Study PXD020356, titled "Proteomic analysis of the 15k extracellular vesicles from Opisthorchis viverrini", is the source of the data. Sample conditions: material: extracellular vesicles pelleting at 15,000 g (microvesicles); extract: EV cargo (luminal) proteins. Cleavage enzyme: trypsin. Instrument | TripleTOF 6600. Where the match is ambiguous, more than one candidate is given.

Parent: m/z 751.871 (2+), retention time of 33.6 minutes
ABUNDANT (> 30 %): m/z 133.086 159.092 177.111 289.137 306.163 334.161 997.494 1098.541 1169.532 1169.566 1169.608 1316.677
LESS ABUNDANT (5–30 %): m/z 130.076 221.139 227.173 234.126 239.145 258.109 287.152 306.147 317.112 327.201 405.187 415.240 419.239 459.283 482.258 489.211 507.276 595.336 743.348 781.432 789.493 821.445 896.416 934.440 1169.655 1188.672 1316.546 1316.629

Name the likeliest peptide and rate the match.
WFATTDWIATYK
Estimated confidence: high

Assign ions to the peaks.
159.09 -> immonium W | 306.16 -> a(2) | 334.16 -> b(2) | 405.19 -> b(3) | 482.26 -> y(4) | 595.34 -> y(5) | 743.35 -> precursor-17(2+) | 781.43 -> y(6) | 997.49 -> y(8) | 1098.54 -> y(9) | 1169.57 -> y(10) | 1316.63 -> y(11)

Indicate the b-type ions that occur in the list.
b2 and b3.

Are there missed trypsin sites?
The peptide contains none.